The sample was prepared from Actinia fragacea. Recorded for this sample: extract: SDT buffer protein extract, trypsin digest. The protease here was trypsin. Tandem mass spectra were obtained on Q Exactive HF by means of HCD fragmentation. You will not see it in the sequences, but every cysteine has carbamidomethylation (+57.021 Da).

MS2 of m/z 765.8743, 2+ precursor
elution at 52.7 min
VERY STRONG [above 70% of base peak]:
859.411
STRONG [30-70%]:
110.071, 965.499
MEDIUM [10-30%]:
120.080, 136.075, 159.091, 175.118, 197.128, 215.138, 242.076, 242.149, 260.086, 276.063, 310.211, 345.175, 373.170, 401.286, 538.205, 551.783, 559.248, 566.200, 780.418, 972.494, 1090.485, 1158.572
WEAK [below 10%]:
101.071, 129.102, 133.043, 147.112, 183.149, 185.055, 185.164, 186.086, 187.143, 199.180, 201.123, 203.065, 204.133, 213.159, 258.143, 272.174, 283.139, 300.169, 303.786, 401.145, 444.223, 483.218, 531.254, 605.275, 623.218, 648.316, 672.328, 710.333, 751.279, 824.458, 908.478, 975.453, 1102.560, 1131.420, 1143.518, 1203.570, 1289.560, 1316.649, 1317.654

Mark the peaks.
y(1)-H2O	129.10
y(1)	147.11
Imm-W	159.09
b(2)-H2O	185.06
b(2)	203.07
b(3)-H2O	242.08
y(2)-H2O	258.14
b(3)	260.09
int(PNA)	283.14
a(4)	345.18
b(4)	373.17
int(SGLW)	444.22
int(PNAAE)	483.22
a(5)	531.25
b(5)	559.25
y(6)	648.32
b(6)	672.33
y(8)	859.41
y(9)	972.49
y(10)	1158.57

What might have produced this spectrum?
DSGLWIPNAAETEK, probability 99%

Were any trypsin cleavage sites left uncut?
Missed sites: 0.

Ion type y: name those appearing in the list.
y1, y6, y8, y9 and y10.